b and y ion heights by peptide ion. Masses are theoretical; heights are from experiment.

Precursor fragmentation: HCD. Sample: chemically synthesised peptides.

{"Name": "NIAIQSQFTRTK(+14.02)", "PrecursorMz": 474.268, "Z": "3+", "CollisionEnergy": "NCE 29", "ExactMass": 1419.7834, "peaks": [[161.13,1,"y1"],[228.13,10,"b2"],[299.17,4,"b3"],[441.25,7,"y7^2+"],[505.27,21,"y8^2+"],[519.32,2,"y4"],[561.82,25,"y9^2+"],[580.31,2,"b10^2+"],[597.34,100,"y10^2+"],[653.88,3,"y11^2+"],[666.39,4,"y5"],[794.45,3,"y6"],[881.48,9,"y7"],[1009.54,4,"y8"]]}

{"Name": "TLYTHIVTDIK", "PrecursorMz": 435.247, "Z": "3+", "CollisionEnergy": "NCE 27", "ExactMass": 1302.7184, "peaks": [[147.11,29,"y1"],[215.14,27,"b2"],[260.20,100,"y2"],[375.22,3,"y3"],[378.20,1,"b3"],[413.25,52,"y7^2+"],[463.77,25,"y8^2+"],[476.27,8,"y4"],[545.30,79,"y9^2+"],[575.34,21,"y5"],[601.84,17,"y10^2+"],[616.31,2,"b5"],[688.42,18,"y6"],[729.39,2,"b6"],[825.48,11,"y7"],[926.53,4,"y8"]]}

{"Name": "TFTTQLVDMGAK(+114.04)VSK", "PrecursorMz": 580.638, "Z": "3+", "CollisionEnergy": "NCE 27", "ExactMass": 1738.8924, "peaks": [[147.11,24,"y1"],[234.14,11,"y2"],[249.12,30,"b2"],[333.21,8,"y3"],[350.17,9,"b3"],[352.21,6,"y6^2+"],[417.73,16,"y7^2+"],[475.24,8,"y8^2+"],[575.35,20,"y4"],[579.28,11,"b5"],[646.39,17,"y5"],[692.36,30,"b6"],[695.87,9,"y12^2+"],[703.41,66,"y6"],[746.40,47,"y13^2+"],[834.45,25,"y7"],[906.46,9,"b8"],[949.48,100,"y8"],[1048.55,32,"y9"],[1161.63,14,"y10"]]}

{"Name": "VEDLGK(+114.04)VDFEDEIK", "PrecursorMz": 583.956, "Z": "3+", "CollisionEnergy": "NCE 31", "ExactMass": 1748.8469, "peaks": [[147.11,51,"y1"],[229.12,82,"b2"],[260.20,32,"y2"],[344.15,37,"b3"],[389.24,9,"y3"],[390.69,13,"y6^2+"],[457.23,9,"b4"],[504.27,27,"y4"],[618.81,21,"y9^2+"],[633.31,25,"y5"],[647.32,33,"y10^2+"],[703.86,22,"y11^2+"],[756.39,19,"b6"],[761.38,29,"y12^2+"],[780.38,47,"y6"],[825.90,14,"y13^2+"],[895.40,100,"y7"],[994.47,94,"y8"],[1293.63,11,"y10"]]}

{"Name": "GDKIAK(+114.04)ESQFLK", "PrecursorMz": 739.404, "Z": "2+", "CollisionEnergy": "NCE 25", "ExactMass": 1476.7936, "peaks": [[147.11,30,"y1"],[260.20,20,"y2"],[301.15,14,"b3"],[407.27,21,"y3"],[414.23,51,"b4"],[485.27,21,"b5"],[609.81,12,"b10^2+"],[622.36,22,"y5"],[653.38,58,"y10^2+"],[666.35,32,"b11^2+"],[710.89,24,"y11^2+"],[727.41,21,"b6"],[751.40,44,"y6"],[856.45,17,"b7"],[993.54,38,"y7"],[1064.57,100,"y8"],[1071.54,15,"b9"],[1177.66,56,"y9"],[1218.61,26,"b10"],[1331.70,29,"b11"]]}

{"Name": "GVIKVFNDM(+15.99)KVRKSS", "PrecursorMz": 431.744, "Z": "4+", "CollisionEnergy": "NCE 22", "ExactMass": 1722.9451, "peaks": [[157.10,8,"b2"],[284.50,2,"y7^3+"],[426.24,4,"y7^2+"],[483.76,3,"y8^2+"],[485.60,14,"y12^3+"],[497.34,2,"b5"],[523.29,100,"y13^3+"],[540.78,5,"y9^2+"],[556.32,4,"y14^3+"],[614.31,5,"y10^2+"],[663.85,19,"y11^2+"],[727.89,3,"y12^2+"]]}

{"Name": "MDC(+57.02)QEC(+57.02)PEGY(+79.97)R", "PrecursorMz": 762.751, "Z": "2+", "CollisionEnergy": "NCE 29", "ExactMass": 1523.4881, "peaks": [[175.12,7,"y1"],[247.07,7,"b2"],[407.11,17,"b3"],[418.15,13,"y2"],[475.17,21,"y3"],[535.16,10,"b4"],[604.21,4,"y4"],[639.72,15,"y9^2+"],[664.21,15,"b5"],[701.27,100,"y5"],[824.24,4,"b6"],[861.30,55,"y6"],[990.34,29,"y7"],[1278.43,4,"y9"]]}

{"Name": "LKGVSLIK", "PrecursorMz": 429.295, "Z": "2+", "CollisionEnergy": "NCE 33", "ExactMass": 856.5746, "peaks": [[147.11,27,"y1"],[242.19,11,"b2"],[260.20,21,"y2"],[299.21,2,"b3"],[372.75,31,"y7^2+"],[398.28,2,"b4"],[460.31,16,"y4"],[485.31,11,"b5"],[559.38,5,"y5"],[598.39,16,"b6"],[616.40,100,"y6"],[744.50,21,"y7"]]}

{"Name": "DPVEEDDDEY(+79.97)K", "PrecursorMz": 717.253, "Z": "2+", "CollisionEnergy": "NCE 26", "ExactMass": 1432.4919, "peaks": [[147.11,12,"y1"],[213.09,26,"b2"],[312.16,45,"b3"],[390.14,12,"y2"],[441.20,34,"b4"],[519.19,7,"y3"],[570.24,11,"b5"],[611.21,8,"y9^2+"],[659.74,39,"y10^2+"],[685.27,14,"b6"],[749.24,9,"y5"],[864.27,32,"y6"],[993.31,56,"y7"],[1122.35,100,"y8"],[1221.42,25,"y9"]]}

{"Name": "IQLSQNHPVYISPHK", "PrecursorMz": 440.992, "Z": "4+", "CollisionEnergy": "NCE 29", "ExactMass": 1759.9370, "peaks": [[147.11,44,"y1"],[191.12,6,"y3^2+"],[234.63,7,"y4^2+"],[242.15,67,"b2"],[284.17,48,"y2"],[355.23,5,"b3"],[381.22,65,"y3"],[468.26,47,"y4"],[469.58,6,"y12^3+"],[470.77,17,"y8^2+"],[509.28,19,"b9^2+"],[539.30,14,"y9^2+"],[581.34,23,"y5"],[596.32,17,"y10^2+"],[660.35,11,"y11^2+"],[703.86,100,"y12^2+"],[744.40,48,"y6"],[940.53,58,"y8"]]}